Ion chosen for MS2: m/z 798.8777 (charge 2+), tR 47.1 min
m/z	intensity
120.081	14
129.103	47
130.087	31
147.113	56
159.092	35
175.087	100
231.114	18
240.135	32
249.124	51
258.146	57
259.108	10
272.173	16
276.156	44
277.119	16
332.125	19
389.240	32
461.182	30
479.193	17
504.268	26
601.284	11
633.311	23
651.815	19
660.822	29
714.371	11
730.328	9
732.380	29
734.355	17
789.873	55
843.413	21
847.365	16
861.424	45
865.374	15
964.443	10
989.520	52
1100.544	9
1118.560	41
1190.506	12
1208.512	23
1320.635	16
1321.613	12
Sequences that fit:
  EFW[+15.9949]EKEVEDIEK (prob. 90%)
Molecular formula: C72H105N15O26; Theoretical neutral mass: 1595.7355 Da; Precursor error: +3.3 ppm; Explained intensity: 82%; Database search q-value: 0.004; Protein: Phosphoenolpyruvate carboxykinase, cytosolic [GTP] (PCK1, P35558); Residues: 583-594; Taxon: Homo sapiens; Precursor neutral mass: 1595.741 Da; Order not shown by the fragments: none
Fragment ions:
120.081	14	Imm-F
129.103	47	y1-H2O
130.087	31	y1-NH3
147.113	56	y1
159.092	35	Imm-W
175.087	100	unassigned
231.114	18	unassigned
240.135	32	unassigned
249.124	51	a2
258.146	57	y2-H2O
259.108	10	b2-H2O
272.173	16	unassigned
276.156	44	y2
277.119	16	b2
332.125	19	W[+15.9949]E internal
389.240	32	y3
461.182	30	b3-H2O
479.193	17	b3
504.268	26	y4
601.284	11	unassigned
633.311	23	y5
651.815	19	y10-H2O 2+
660.822	29	y10 2+
714.371	11	y6-H2O
730.328	9	unassigned
732.380	29	y6
734.355	17	y11 2+
789.873	55	precursor-H2O 2+
843.413	21	y7-H2O
847.365	16	b6-H2O
861.424	45	y7
865.374	15	b6
964.443	10	b7
989.520	52	y8
1100.544	9	y9-H2O
1118.560	41	y9
1190.506	12	b9-H2O
1208.512	23	b9
1320.635	16	y10
1321.613	12	unassigned

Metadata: The sample is from Homo sapiens. Digest: trypsin. The instrument in this experiment was Q Exactive; ions were fragmented by HCD.